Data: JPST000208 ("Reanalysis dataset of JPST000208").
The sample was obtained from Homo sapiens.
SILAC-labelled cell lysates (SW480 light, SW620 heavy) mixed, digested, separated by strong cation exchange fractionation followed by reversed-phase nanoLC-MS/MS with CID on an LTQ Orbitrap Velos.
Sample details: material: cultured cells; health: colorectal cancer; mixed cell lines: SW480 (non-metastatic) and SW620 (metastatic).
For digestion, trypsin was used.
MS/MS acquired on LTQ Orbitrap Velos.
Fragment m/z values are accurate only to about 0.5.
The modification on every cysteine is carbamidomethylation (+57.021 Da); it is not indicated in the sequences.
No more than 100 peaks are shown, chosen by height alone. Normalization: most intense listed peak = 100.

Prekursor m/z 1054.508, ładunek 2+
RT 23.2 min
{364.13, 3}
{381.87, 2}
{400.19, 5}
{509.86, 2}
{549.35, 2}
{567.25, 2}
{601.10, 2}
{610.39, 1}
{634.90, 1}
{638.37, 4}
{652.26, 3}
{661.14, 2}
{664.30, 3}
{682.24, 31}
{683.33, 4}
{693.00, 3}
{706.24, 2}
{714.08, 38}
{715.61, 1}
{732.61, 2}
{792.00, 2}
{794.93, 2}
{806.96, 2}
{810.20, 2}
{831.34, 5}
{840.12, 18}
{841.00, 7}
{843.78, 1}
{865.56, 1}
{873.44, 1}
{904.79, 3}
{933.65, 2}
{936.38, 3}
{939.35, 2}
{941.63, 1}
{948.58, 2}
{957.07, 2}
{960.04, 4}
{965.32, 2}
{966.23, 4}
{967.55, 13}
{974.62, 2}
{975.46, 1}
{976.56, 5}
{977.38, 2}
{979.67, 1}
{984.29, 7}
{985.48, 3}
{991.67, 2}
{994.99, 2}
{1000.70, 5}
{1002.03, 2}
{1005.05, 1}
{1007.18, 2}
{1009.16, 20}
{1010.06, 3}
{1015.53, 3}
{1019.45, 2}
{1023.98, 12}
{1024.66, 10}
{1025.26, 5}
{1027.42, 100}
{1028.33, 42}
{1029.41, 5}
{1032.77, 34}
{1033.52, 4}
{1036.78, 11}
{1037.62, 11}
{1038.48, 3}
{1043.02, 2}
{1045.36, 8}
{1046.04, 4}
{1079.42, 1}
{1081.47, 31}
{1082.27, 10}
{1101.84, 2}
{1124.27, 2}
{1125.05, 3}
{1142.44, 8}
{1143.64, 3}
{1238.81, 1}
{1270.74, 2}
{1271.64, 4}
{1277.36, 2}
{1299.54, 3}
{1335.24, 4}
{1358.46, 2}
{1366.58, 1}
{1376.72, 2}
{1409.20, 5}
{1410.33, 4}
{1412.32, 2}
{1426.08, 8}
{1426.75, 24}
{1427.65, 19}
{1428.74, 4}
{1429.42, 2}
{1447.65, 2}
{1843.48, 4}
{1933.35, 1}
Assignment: TAQEHDKRDPVVAYYCR
Confidence: 99%
PTMs: only the fixed ones
Chemical formula: C90H138N28O29S
Calculated monoisotopic mass: 2106.9905 Da
Backbone bonds with an ion: 7 of 16
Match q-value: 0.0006
Protein: Vacuolar protein sorting-associated protein VTA1 homolog (VTA1, Q9NP79)
Protein positions: 23-39
Taxon: Homo sapiens
Interpreted peaks:
mz,ion
661.14,y4
664.30,b6-H2O
682.24,b6
683.33,b6+i
714.08,y11^2
831.34,y6
840.12,y13^2
948.58,b8-H2O
967.55,b16^2
1027.42,y8
1028.33,y8+i
1045.36,p-H2O^2
1081.47,b9
1142.44,y9
1426.75,y11
1427.65,y11+i
1447.65,b13